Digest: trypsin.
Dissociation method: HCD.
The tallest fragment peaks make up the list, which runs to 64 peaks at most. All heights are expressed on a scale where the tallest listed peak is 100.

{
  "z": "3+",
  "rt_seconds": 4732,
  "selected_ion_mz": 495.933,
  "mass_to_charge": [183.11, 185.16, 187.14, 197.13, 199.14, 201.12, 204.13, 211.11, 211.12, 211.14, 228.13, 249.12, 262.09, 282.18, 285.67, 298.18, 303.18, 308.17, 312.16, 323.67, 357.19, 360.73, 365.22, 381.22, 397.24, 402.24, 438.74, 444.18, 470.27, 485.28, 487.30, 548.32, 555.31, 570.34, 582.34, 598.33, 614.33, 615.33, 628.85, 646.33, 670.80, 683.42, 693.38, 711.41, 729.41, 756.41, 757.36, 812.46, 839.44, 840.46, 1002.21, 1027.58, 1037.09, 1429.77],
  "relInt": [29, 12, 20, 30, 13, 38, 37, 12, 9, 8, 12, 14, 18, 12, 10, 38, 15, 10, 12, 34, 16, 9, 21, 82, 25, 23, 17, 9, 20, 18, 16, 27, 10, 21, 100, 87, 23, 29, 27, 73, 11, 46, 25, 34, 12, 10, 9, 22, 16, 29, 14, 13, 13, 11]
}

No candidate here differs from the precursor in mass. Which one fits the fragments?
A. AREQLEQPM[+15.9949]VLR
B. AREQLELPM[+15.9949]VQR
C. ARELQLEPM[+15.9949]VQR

C, sequence ARELQLEPM[+15.9949]VQR. Per candidate, the matched b and y ions number 2 for A, 7 for B and 9 for C.

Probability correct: 99%
Fragment annotation: 211.12: b2-NH3; 303.18: y2; 323.67: y5++; 357.19: b3; 402.24: y3; 470.27: b4; 485.28: y4-CH4SO; 570.34: a5; 582.34: y5-CH4SO; 598.33: b5; 646.33: y5; 683.42: a6; 711.41: b6; 757.36: y6-H2O; 812.46: a7; 840.46: b7